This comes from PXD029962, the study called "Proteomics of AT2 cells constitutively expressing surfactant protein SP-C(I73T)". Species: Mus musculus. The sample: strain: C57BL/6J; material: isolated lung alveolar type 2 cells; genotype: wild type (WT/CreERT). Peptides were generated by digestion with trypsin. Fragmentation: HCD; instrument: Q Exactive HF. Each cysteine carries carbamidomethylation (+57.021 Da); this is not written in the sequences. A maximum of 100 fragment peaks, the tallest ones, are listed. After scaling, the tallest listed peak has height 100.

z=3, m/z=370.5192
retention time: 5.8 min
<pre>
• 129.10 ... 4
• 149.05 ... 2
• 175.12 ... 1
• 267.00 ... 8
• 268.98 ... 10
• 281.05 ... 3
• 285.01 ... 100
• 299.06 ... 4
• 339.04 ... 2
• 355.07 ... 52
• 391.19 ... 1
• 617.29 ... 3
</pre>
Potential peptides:
* KLM[Oxidation]EECKR 60%
* another sequence or form 40%
Measured neutral mass: 1108.536 Da
Marked peaks: y1 at 175.12